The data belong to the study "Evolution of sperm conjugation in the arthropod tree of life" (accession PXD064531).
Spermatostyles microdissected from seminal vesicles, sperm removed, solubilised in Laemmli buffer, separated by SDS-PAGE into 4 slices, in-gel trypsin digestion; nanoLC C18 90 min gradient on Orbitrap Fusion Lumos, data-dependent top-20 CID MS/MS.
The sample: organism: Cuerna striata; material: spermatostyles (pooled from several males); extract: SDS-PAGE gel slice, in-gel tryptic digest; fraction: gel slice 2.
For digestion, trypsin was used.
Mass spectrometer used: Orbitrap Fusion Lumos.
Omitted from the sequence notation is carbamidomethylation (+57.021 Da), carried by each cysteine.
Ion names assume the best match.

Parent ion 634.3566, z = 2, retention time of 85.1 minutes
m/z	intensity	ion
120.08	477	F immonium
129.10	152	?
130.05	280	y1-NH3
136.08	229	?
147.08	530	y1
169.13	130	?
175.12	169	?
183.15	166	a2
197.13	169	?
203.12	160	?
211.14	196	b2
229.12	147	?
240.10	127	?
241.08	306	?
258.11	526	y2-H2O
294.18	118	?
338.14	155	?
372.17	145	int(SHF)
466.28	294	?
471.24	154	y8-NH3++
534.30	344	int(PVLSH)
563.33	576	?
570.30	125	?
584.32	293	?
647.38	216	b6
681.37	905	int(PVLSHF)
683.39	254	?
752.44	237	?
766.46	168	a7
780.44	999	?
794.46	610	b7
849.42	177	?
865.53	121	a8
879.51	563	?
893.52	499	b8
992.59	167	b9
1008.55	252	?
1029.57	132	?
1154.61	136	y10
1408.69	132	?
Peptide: IPVLSHFVVEQ
Certainty: near certain, 99%
Modified residues: none; Formula: C60H94N14O16; Theoretical neutral mass: 1266.6972 Da; Precursor mass error: +1.1 ppm; Cleavages seen: 7 of 10; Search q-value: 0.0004; Precursor neutral mass: 1266.699 Da; Order taken from the database: V3-H6